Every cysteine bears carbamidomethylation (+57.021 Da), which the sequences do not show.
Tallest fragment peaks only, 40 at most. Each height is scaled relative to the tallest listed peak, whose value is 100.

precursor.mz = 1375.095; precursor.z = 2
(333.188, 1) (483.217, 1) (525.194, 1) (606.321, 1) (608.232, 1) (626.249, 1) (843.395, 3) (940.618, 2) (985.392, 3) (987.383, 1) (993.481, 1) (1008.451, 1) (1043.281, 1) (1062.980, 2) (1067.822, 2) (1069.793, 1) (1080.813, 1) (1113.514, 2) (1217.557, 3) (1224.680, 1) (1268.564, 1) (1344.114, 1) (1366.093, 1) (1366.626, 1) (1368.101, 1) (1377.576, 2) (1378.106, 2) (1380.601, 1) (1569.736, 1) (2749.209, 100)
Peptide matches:
- VDYM[+15.9949]TPDFPSLSYPNYYSLM[+15.9949]TGR, 0.90
Mods: oxidation on M4 and oxidation on M20 | Calculated mass: 2748.2088 Da | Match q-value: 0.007 | Residues the ladder does not order: V1-M4, P6-F8, P9-S12, P14-Y16, Y17-M20, T21-R23
Peak assignments:
333.19	y(3)
525.19	b(4)
608.23	b(5)-H2O
626.25	b(5)
843.40	y(7)
985.39	b(8)
1217.56	y(10)
1366.09	prec-H2O²⁺
1380.60	y(11)
2749.21	prec

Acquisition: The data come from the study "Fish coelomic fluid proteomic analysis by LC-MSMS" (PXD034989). Digested with trypsin. What were the spectra measured on? timsTOF Pro.